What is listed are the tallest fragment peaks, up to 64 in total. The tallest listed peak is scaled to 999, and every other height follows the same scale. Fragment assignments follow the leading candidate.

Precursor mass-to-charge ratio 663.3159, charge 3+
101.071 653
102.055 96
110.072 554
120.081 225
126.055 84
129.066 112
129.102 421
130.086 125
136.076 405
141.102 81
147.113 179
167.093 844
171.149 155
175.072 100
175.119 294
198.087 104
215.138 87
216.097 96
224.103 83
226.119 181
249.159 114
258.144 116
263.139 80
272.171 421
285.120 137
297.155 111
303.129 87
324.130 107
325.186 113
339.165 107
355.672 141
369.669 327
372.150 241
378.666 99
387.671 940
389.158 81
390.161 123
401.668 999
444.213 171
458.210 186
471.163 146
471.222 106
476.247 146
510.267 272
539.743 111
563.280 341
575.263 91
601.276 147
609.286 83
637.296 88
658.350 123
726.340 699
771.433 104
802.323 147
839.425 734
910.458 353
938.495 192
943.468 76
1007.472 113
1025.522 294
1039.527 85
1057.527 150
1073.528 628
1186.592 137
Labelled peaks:
  401.668 b6++
  167.093 a1
  839.425 y7
  726.340 y6
  1073.528 y9
  110.072 immonium H
  136.076 immonium Y
  910.458 y8
  175.119 y1
  510.267 y4
  458.210 b7++
  601.276 b5-CH4SO
  802.323 b6
  471.163 b3
  1186.592 y10
  539.743 b8++
  324.130 b2
  102.055 immonium E
  575.263 b9++
  215.138 internal IT
Ranked matches:
1. H[+57.0215]EM[+15.9949]PPHIYAITDTAYR [0.35]
2. HE[+57.0215]M[+15.9949]PPHIYAITDTAYR [0.25]
3. [+57.0215]-HEM[+15.9949]PPHIYAITDTAYR [0.10]
Measured neutral mass: 1986.926 Da

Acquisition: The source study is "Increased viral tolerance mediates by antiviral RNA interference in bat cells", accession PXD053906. Species of origin: Pteropus alecto. Sample conditions: strain: PaKi (bat kidney cell line); material: cell lysate immunoprecipitate; treatment: Sindbis virus (SINV-GFP) infection; dose: MOI 0.5; time: 24 h post infection; extract: J2 anti-dsRNA antibody pull-down. Proteolysis: trypsin. Mass spectrometer Q Exactive HF, fragmentation HCD.